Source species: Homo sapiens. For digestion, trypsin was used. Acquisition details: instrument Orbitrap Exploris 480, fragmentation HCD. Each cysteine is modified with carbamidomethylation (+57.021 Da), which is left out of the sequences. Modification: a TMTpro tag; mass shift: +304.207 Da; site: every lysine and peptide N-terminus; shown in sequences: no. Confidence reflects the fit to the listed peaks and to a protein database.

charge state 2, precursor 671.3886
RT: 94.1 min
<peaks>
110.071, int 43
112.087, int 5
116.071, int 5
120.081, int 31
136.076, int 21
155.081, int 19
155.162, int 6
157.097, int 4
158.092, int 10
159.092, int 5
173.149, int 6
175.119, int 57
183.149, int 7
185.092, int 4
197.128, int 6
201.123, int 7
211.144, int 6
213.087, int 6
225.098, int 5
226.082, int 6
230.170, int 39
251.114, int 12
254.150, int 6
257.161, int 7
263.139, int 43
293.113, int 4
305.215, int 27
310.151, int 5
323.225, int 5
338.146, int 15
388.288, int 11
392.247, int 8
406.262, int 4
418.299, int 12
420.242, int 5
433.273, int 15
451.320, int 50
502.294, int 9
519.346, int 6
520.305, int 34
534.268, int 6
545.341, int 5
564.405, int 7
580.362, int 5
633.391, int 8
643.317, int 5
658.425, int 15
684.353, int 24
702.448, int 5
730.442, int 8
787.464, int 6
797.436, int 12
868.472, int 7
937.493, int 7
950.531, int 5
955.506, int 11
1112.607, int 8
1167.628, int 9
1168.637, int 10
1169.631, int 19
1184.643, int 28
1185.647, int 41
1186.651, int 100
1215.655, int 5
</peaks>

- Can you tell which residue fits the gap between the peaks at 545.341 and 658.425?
  Observed difference: 113.084. Matching residue: leucine or isoleucine (L/I). Residue mass: 113.084.

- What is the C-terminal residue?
  Arginine (R)

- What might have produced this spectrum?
  * SYEIASLVR, probability 0.99

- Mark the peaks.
  - 175.119: y1
- 545.341: y5
- 658.425: y6
- 787.464: y7
- 950.531: y8
- 392.247: b1
- 684.353: b3
- 797.436: b4
- 868.472: b5
- 955.506: b6
- 158.092: y1-NH3
- 257.161: y2-NH3
- 937.493: b6-H2O
- 112.087: R-NH3 immonium
- 136.076: Y immonium
- 305.215: cleaved tag

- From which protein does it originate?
  Sphingomyelin phosphodiesterase 4 (SMPD4, Q9NXE4), residues 737 to 745.